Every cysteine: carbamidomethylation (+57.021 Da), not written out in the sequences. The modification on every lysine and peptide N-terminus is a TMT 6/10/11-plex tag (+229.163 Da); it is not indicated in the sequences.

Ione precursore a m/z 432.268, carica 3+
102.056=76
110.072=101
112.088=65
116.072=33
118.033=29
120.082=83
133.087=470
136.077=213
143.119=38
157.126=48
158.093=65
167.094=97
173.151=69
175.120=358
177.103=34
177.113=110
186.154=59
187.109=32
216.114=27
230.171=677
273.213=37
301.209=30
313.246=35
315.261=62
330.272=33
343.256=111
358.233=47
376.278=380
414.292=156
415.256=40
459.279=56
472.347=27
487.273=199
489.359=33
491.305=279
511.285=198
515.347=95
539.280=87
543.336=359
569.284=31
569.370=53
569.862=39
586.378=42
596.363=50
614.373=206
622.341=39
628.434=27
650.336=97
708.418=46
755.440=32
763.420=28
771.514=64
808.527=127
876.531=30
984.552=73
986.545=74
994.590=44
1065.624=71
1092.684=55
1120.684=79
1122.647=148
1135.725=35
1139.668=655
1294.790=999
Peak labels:
102.06 Imm-E
112.09 Imm-R-NH3
136.08 Imm-Y
158.09 y1-NH3
175.12 y1
230.17 tag ion
273.21 a1
301.21 b1
358.23 b2
459.28 a3
487.27 b3
515.35 y2-NH3
622.34 a4
628.43 y3-NH3
650.34 b4
763.42 b5
808.53 y4
994.59 y6
1092.68 a6
1120.68 b6
1294.79 prec
Match: AGEYLKR
Confidence: 0.98
Intensity explained: 42%; Backbone bonds with an ion: 6 of 6; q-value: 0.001; Source protein: NADH dehydrogenase chain E (nuoE, Q0KCS6); Residues: 97-103; Organism: Cupriavidus necator; Observed mass: 1293.782 Da; Order not fixed by the main ion series: none

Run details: The sample was obtained from Cupriavidus necator H16. Sample conditions: strain: H16; material: cells. Proteolytic enzyme: trypsin. Instrument = Q Exactive. Peaks come from MaxQuant's processed lists, in which most multiply charged fragments are given as 1+.